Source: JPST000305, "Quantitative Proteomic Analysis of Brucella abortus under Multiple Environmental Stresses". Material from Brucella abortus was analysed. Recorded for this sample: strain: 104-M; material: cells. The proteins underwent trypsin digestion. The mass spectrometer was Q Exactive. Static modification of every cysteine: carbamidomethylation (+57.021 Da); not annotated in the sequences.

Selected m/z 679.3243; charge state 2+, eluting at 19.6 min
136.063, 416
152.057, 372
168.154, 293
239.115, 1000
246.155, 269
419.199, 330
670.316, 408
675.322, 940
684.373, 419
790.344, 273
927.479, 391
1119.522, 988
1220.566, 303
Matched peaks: y2 +AR = 246.155; y5 +HYE = 675.322; y6 +D = 790.344; y9 +MVV = 1119.522; y10 +T = 1220.566; b2 +HT = 239.115; prec-H2O 2+ = 670.316
Top candidate: HTMVVDHYEAR (0.99)
PTMs: none
Formula: C58H88N18O18S
Calculated mass: 1356.6245 Da
Share of listed intensity explained: 65%
Bonds covered: 5 of 10
Taxon: Brucella abortus
Measured neutral mass: 1356.634 Da
Stretches of unproven order: M3-V5, H7-E9, A10-R11